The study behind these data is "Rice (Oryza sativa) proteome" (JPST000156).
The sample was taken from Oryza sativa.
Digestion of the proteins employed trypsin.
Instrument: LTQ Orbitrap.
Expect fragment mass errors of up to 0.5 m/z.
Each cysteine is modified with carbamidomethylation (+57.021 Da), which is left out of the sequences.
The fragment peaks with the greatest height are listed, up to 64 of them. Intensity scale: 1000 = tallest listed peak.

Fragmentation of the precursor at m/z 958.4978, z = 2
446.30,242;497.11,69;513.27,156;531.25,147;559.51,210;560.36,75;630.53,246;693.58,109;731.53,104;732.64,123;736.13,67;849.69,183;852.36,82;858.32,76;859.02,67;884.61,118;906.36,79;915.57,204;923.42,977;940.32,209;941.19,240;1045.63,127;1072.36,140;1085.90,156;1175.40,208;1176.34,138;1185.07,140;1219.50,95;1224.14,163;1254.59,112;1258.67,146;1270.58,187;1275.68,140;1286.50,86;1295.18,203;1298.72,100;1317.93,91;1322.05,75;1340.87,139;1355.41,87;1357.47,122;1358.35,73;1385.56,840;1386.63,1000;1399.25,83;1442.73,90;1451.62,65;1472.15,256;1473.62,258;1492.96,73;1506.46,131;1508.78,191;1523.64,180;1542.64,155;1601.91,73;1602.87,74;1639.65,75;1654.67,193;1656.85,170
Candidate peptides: {"SLNESPIMEALTALADIK": "99%"}
Modified residues: none; Calculated monoisotopic mass: 1914.9972 Da; Precursor mass error: -8.4 ppm; Explained intensity: 30%
Fragment assignments:
446.30 → y4
513.27 → b5-H2O
531.25 → b5
559.51 → y5
560.36 → y5 iso1
630.53 → y6
693.58 → y13++
731.53 → y7
858.32 → y16++
915.57 → y9
1072.36 → b10
1258.67 → a12
1286.50 → b12
1385.56 → y13
1601.91 → y15
1602.87 → y15 iso1
1639.65 → b16-NH3
1656.85 → b16